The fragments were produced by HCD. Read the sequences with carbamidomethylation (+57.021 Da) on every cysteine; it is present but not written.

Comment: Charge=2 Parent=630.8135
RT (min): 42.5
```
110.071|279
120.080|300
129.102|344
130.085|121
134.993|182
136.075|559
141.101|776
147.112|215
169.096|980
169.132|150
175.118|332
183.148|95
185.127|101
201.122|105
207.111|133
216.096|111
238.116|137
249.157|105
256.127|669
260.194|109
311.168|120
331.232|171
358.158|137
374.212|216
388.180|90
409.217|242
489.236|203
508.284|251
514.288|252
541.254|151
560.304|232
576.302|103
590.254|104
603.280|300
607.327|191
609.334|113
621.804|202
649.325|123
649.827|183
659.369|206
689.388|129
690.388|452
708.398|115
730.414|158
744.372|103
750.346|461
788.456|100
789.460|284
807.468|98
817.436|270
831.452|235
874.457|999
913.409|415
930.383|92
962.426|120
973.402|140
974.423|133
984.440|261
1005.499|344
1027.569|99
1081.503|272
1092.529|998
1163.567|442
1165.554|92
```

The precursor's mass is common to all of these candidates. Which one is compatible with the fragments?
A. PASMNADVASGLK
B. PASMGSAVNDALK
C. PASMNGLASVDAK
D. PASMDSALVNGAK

Which one? B, PASMGSAVNDALK. Match counts for b and y ions: 9 for A, 14 for B, 7 for C and 7 for D.

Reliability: near certain
Annotation:
874.457: y9
1092.529: y11
169.096: b2
141.101: a2
256.127: b3
1163.567: y12
1005.499: y10
129.102: y1-H2O
817.436: y8
409.217: y8++
560.304: y5
147.112: y1
659.369: y6
621.804: parent-H2O++
331.232: y3
238.116: b3-H2O
130.085: y1-NH3
216.096: internal GSA
260.194: y2
185.127: internal AL
930.383: b10